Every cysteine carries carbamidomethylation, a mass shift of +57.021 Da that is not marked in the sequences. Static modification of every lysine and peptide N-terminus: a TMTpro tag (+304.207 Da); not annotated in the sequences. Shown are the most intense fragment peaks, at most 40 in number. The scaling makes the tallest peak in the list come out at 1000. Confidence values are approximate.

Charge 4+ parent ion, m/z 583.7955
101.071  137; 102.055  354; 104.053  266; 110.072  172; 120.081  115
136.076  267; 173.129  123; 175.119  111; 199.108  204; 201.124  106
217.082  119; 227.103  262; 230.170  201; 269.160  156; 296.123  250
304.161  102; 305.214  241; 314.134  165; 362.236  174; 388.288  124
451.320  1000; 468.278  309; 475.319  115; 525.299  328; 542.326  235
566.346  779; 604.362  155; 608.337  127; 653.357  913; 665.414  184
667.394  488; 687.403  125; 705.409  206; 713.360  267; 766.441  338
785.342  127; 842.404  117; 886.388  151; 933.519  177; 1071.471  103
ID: YNMEN[+0.9840]GGPAPESITDK (highly likely, 85%)
PTMs: deamidation on N5
Formula: C88[13C]14H160N20[15N]4O35S
Calculated mass: 2331.1550 Da
Precursor error: -0.9 ppm
Matched intensity: 47%
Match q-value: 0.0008
Neutral mass: 2331.153 Da
Fragment assignments: 451.320 is y1, 566.346 is y2, 667.394 is y3, 468.278 is b1, 713.360 is b3, 842.404 is b4, 1071.471 is b7, 296.123 is internal-PES-H2O, 314.134 is internal-PES, 102.055 is immonium E, 104.053 is immonium M, 136.076 is immonium Y, 305.214 is tag ion

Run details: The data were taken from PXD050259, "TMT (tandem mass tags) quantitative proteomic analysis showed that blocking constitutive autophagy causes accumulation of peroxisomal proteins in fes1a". Taxon: Arabidopsis thaliana. Conditions of this sample: material: seedlings; medium: MS solid medium. For digestion, trypsin was used. Fragment spectra were generated by HCD and measured on Q Exactive HF.